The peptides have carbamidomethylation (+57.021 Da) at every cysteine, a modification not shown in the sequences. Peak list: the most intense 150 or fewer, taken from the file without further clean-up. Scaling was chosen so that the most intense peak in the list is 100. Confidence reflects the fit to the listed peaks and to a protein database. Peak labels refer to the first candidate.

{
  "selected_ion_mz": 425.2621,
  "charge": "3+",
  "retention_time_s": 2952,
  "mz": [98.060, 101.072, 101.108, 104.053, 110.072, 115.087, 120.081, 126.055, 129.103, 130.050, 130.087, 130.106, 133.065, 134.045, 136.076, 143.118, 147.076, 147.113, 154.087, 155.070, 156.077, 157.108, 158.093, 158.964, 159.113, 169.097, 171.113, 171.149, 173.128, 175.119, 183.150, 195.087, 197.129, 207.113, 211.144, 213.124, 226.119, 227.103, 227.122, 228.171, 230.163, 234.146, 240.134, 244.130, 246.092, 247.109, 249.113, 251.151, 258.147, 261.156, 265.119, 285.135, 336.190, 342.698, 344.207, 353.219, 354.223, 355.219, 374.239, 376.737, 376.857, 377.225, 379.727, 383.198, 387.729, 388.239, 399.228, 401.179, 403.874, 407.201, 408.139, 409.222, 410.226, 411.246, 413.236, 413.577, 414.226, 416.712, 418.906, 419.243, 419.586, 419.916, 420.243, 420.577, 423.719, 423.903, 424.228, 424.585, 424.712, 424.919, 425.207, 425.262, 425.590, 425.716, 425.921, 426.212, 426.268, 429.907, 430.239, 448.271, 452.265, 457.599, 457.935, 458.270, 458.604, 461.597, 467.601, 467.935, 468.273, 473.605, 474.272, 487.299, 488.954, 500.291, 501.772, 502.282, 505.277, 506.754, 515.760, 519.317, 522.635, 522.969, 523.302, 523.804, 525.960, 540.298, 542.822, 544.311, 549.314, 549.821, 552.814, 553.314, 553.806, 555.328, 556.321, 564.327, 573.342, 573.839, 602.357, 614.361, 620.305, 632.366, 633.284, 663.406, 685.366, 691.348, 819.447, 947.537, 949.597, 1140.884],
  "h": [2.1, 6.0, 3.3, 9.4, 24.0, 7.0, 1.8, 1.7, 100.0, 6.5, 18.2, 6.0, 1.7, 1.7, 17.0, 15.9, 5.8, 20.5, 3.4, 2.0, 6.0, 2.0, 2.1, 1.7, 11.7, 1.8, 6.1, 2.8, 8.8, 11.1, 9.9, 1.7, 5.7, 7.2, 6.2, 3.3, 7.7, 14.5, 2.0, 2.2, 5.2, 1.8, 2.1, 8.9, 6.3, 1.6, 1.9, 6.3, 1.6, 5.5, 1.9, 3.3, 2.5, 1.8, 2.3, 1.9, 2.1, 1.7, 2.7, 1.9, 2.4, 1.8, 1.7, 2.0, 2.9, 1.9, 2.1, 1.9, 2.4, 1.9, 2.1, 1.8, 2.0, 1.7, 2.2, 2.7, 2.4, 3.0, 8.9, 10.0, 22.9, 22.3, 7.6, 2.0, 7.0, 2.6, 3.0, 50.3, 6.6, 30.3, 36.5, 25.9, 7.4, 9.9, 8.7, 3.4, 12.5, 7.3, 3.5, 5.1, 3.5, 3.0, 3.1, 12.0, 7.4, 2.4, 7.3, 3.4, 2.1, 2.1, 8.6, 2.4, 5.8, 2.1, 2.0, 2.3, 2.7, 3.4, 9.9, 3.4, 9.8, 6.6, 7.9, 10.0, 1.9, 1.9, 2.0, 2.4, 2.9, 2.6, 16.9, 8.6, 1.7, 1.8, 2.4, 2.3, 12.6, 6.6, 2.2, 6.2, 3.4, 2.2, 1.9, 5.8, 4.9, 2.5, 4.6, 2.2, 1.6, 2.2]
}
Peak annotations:
y1+ +K 147.113
y2+ +N 261.156
y3+ +I 374.239
y4+ +M 505.277
y5+ +D 620.305
y6+ +A 691.348
y7+ +K 819.447
y7++ 410.226
y8+ +K 947.537
y8++ 474.272
y9++ +V 523.804
y10++ +V 573.342
b2+ +KV 228.171
b10++ 564.327
y1-H2O+ 129.103
y1-NH3+ 130.087
y2-NH3+ 244.130
b2-NH3+ 211.144
b7-NH3++ 376.737
b10-H2O++ 555.328
a1+ 101.108
precursor-NH3+++ 419.586
precursor+++ 425.262
imm(M) 104.053
y1-H2O+ M+1 130.106
y10++ M+1 573.839
Putative peptide: KVVKKADMINK
Confidence: very strong
Elemental formula: C56H104N16O15S
Theoretical neutral mass: 1272.7588 Da
Precursor mass error: +4.5 ppm
Explained intensity: 29%
Source protein: Serine/threonine-protein kinase greatwall (MASTL, Q96GX5)
Protein positions: 62-72
Protein's organism: Homo sapiens
Precursor neutral mass: 1272.764 Da

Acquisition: In terms of species, the sample is from Homo sapiens. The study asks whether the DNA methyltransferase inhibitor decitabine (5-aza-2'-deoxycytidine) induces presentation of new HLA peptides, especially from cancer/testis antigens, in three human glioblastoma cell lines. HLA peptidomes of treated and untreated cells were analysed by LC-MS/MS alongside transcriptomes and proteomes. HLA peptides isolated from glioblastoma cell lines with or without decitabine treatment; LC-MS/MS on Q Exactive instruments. MS/MS fragmentation: HCD.